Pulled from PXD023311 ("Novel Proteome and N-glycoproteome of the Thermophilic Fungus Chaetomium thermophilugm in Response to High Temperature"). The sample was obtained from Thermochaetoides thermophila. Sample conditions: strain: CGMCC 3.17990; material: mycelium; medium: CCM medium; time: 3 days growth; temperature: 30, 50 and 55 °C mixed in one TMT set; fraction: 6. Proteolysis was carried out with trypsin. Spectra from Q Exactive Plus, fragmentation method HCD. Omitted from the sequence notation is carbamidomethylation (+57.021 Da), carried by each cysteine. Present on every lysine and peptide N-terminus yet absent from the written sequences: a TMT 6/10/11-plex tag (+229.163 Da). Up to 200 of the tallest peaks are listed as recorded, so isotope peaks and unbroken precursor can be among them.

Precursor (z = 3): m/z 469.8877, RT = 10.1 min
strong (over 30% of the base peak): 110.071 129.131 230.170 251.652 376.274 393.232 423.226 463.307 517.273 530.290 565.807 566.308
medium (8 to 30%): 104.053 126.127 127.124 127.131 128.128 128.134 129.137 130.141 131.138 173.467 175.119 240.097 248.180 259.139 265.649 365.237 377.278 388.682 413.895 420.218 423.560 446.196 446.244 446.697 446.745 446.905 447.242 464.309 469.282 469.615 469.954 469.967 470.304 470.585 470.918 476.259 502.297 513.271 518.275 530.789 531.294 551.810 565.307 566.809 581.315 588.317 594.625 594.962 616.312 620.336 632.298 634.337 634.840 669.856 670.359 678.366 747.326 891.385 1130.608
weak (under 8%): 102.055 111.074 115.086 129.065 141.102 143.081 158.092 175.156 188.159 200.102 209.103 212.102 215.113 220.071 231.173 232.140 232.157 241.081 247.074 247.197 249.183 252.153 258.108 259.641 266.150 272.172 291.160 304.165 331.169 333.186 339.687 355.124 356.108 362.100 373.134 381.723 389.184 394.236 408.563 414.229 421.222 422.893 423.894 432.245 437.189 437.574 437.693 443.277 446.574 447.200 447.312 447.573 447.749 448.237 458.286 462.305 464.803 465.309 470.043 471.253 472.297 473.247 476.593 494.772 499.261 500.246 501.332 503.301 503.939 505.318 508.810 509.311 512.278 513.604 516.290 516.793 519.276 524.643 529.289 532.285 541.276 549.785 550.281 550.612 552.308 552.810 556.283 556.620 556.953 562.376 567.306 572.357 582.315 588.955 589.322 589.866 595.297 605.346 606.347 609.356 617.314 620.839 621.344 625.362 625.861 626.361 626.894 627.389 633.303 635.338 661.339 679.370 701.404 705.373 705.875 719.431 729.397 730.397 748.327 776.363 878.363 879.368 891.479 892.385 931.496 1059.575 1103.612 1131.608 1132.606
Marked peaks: 175.119 (y1), 232.140 (y2), 333.186 (y3), 420.218 (y4), 517.273 (y5), 259.139 (y5^2), 632.298 (y6), 747.326 (y7), 878.363 (y8), 393.232 (b1), 530.290 (b2), 265.649 (b2^2), 331.169 (b3^2), 776.363 (b4), 388.682 (b4^2), 891.385 (b5), 446.196 (b5^2), 158.092 (y1-NH3), 215.113 (y2-NH3), 499.261 (y5-H2O), 500.246 (y5-NH3), 512.278 (b2-H2O), 437.189 (b5-H2O^2), 365.237 (a1), 502.297 (a2), 362.100 (int. MDD), 104.053 (Imm-M), 110.071 (Imm-H), 230.170 (cleaved tag), 126.127 (reporter ion), 127.124 (reporter ion), 127.131 (reporter ion), 128.128 (reporter ion), 128.134 (reporter ion), 129.131 (reporter ion), 129.137 (reporter ion), 130.141 (reporter ion), 131.138 (reporter ion), 111.074 (Imm-H M+1), 231.173 (cleaved tag M+1), 259.641 (y5^2 M+1), 266.150 (b2^2 M+1), 389.184 (b4^2 M+1), 394.236 (b1 M+1), 421.222 (y4 M+1), 437.693 (b5-H2O^2 M+1), 446.697 (b5^2 M+1), 447.200 (b5^2 M+2), 503.301 (a2 M+1), 518.275 (y5 M+1), 519.276 (y5 M+2), 531.294 (b2 M+1), 633.303 (y6 M+1), 748.327 (y7 M+1), 879.368 (y8 M+1), 892.385 (b5 M+1)
Match: YHMDDPSTGR - secure, 99%
PTMs: only the fixed ones
Molecular formula: C56[13C]4H91N16[15N]O20S
Calculated monoisotopic mass: 1406.6452 Da
Explained intensity: 40%
Source protein: Ubiquitin interaction domain-containing protein (CTHT_0028720, G0S7T2)
Residues: 408-417
Species: Chaetomium thermophilum
Stretches of unproven order: none